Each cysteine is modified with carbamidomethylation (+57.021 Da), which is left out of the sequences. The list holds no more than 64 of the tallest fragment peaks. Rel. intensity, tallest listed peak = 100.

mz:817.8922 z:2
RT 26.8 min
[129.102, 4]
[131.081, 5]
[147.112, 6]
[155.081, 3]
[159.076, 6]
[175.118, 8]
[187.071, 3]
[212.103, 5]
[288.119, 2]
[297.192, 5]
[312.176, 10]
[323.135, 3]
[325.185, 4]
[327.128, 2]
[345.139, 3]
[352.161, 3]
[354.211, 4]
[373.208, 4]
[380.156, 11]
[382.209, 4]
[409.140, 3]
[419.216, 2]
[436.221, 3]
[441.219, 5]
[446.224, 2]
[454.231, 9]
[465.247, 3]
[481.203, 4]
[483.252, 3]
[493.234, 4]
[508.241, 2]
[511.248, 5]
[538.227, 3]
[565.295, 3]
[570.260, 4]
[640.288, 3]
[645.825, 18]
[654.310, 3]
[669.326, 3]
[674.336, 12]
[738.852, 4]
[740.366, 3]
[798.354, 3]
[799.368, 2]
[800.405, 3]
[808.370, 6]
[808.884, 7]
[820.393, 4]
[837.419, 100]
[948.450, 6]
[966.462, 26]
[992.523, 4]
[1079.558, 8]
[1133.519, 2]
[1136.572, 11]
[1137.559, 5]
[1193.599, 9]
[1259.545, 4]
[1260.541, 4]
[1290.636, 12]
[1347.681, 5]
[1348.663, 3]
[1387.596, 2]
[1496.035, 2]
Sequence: SAEGPGGLEPGLEEHR
Confidence: confident, 99%
Also possible: n/a
PTMs: none
Calculated monoisotopic mass: 1633.7696 Da
Explained intensity: 72%
Bond coverage: 13 of 15
Order taken from the database: S1-A2, G11-L12
Ion assignments: 175.118 y1, 312.176 y2, 441.219 y3, 570.260 y4, 740.366 y6, 837.419 y7, 966.462 y8, 1079.558 y9, 1136.572 y10, 1193.599 y11, 1290.636 y12, 645.825 y12 2+, 1347.681 y13, 674.336 y13 2+, 738.852 y14 2+, 159.076 b2, 288.119 b3, 345.139 b4, 669.326 b8, 798.354 b9, 820.393 y7-NH3, 948.450 y8-H2O, 327.128 b4-H2O, 481.203 b6-H2O, 538.227 b7-H2O, 131.081 a2, 808.884 precursor-H2O 2+, 155.081 internal GP, 187.071 internal EG, 212.103 internal GPG, 325.185 internal PGGL, 454.231 internal PGGLE

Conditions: Sample details: run type: standard. The method of fragmentation was HCD. Sample: chemically synthesised peptides.